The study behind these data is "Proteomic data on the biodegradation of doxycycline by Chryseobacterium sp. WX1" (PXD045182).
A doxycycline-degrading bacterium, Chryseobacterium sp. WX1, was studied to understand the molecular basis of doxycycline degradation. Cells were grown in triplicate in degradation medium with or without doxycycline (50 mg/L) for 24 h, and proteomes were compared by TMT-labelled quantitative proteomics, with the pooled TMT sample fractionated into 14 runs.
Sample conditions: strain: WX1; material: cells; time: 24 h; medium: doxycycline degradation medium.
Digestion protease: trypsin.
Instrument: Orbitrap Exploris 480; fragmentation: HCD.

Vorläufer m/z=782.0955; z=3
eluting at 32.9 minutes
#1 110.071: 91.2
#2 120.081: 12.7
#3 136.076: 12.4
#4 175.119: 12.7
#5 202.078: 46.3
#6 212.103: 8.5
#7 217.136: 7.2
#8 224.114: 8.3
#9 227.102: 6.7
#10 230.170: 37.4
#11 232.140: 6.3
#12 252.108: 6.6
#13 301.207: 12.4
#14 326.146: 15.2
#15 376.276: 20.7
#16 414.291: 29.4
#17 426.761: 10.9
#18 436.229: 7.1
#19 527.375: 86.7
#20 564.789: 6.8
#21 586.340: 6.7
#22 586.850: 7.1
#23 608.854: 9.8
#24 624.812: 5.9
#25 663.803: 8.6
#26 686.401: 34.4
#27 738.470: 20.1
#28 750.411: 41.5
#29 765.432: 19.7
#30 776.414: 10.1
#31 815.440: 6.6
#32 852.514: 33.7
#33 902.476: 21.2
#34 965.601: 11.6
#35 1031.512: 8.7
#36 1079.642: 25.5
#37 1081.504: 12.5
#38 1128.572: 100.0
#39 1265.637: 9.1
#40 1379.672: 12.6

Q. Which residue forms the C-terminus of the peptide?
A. R (arginine).

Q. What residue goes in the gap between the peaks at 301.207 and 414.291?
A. The spacing of 113.084 matches leucine or isoleucine (L/I), whose residue mass is 113.084.

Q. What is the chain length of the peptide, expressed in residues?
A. A total of 19 residues.

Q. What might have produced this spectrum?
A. (+229.16)-AIIPNNINHPESEPMIIGR
Estimated probability: 99%

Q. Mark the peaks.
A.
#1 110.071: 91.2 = H immonium
#2 120.081: 12.7 = ?
#3 136.076: 12.4 = ?
#4 175.119: 12.7 = y1
#5 202.078: 46.3 = ?
#6 212.103: 8.5 = PN internal
#7 217.136: 7.2 = ?
#8 224.114: 8.3 = NH-CO internal
#9 227.102: 6.7 = PE internal
#10 230.170: 37.4 = intact tag
#11 232.140: 6.3 = y2
#12 252.108: 6.6 = NH internal
#13 301.207: 12.4 = b1
#14 326.146: 15.2 = PNN internal
#15 376.276: 20.7 = ?
#16 414.291: 29.4 = b2
#17 426.761: 10.9 = ?
#18 436.229: 7.1 = ?
#19 527.375: 86.7 = b3
#20 564.789: 6.8 = y10++
#21 586.340: 6.7 = ?
#22 586.850: 7.1 = ?
#23 608.854: 9.8 = b9++
#24 624.812: 5.9 = ?
#25 663.803: 8.6 = ?
#26 686.401: 34.4 = y6
#27 738.470: 20.1 = b5
#28 750.411: 41.5 = ?
#29 765.432: 19.7 = ?
#30 776.414: 10.1 = prec-NH3+++
#31 815.440: 6.6 = y7
#32 852.514: 33.7 = b6
#33 902.476: 21.2 = y8
#34 965.601: 11.6 = b7
#35 1031.512: 8.7 = y9
#36 1079.642: 25.5 = b8
#37 1081.504: 12.5 = ?
#38 1128.572: 100.0 = y10
#39 1265.637: 9.1 = y11
#40 1379.672: 12.6 = y12

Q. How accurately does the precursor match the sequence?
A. A theoretical m/z of 782.0930 puts the error at +3.2 ppm.